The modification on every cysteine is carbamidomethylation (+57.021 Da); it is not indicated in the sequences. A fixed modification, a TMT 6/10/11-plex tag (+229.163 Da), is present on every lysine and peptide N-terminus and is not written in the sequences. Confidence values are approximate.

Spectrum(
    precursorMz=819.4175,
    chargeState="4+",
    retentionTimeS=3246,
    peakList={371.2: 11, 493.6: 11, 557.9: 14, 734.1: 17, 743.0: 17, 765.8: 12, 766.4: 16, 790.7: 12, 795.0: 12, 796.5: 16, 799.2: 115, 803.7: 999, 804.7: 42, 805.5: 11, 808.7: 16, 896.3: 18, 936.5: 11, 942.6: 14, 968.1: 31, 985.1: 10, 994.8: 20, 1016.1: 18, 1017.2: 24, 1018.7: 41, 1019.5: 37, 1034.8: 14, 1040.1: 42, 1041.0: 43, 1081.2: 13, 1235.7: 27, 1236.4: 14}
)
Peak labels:
* 1235.7 = y24++
* 968.1 = b15++
Ranked matches:
1) AM[Oxidation]KPPGGESSNLFGSPEEATPSSRPNR [90%]
Elemental formula: C133[13C]8H226N38[15N]2O47S; Calculated monoisotopic mass: 3273.6454 Da; Precursor mass error: -1.4 ppm; Bonds covered: 2 of 26; From protein: Jupiter microtubule associated homolog 2 (JPT2, Q9H910); Organism: Homo sapiens; Observed mass: 3273.641 Da; Stretches of unproven order: A1-K3, P4-S15, P16-R27

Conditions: organism=Homo sapiens. Sample details: fraction: 5. The sample was digested using trypsin. MS/MS on Orbitrap Fusion Lumos, fragmentation by CID. MS2 resolution: low (0.5 m/z tolerance).